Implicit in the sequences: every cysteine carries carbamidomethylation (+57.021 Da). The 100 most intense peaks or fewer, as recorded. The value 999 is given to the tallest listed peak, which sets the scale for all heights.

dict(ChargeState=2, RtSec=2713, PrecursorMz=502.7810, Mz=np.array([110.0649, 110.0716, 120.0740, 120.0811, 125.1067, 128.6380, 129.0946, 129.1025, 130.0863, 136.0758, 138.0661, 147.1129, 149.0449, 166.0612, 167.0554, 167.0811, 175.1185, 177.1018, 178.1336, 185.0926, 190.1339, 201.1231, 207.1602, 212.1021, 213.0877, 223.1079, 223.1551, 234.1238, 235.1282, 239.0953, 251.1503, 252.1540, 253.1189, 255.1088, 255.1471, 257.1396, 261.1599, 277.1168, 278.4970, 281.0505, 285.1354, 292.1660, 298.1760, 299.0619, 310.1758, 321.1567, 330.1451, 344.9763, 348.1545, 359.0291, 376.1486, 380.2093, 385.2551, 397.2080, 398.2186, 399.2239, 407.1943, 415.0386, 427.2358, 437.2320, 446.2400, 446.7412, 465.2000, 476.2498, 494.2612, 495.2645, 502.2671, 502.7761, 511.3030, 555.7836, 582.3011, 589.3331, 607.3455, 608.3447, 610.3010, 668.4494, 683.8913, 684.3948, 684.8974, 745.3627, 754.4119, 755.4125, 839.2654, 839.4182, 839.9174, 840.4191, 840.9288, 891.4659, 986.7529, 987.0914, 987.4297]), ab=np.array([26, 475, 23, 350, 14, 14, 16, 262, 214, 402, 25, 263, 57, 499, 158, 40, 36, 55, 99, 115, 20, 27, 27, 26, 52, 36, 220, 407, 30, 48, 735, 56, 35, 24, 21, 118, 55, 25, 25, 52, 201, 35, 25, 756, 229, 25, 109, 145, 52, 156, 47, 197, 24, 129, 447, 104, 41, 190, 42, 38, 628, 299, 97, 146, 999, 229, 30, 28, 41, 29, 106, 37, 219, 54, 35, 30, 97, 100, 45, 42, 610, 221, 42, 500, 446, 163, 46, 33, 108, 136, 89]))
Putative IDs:
* IHFLPSYK: 99%
Modifications: none
Formula: C50H73N11O11
Calculated mass: 1003.5491 Da
Precursor mass error: -1.6 ppm
Intensity explained: 61%
Bonds covered: 7 of 7
Protein: Phosphatidylinositol polyphosphate 5-phosphatase type IV (INPP5E, Q9NRR6)
Species: Homo sapiens
Neutral mass: 1003.547 Da
Residues the ladder does not order: none
Peak assignments:
* 110.07 = Imm-H
* 120.08 = Imm-F
* 129.10 = y1-18
* 130.09 = y1-17
* 136.08 = Imm-Y
* 147.11 = y1
* 167.08 = PS-18 internal
* 185.09 = PS internal
* 223.16 = a2
* 251.15 = b2
* 252.15 = b2 iso1
* 257.14 = HF-28 internal
* 261.16 = FL internal
* 285.14 = HF internal
* 292.17 = y2-18
* 298.18 = LPS internal
* 310.18 = y2
* 330.15 = PSY-18 internal
* 348.15 = PSY internal
* 380.21 = b3-18
* 397.21 = y3
* 398.22 = b3
* 399.22 = b3 iso1
* 437.23 = y7-18^2
* 446.24 = y7^2
* 446.74 = y7^2 iso1
* 476.25 = y4-18
* 494.26 = y4
* 495.26 = y4 iso1
* 511.30 = b4
* 589.33 = y5-18
* 607.35 = y5
* 608.34 = y5 iso1
* 754.41 = y6
* 755.41 = y6 iso1
* 891.47 = y7

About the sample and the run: Material from Homo sapiens was analysed. How were the ions fragmented? By HCD.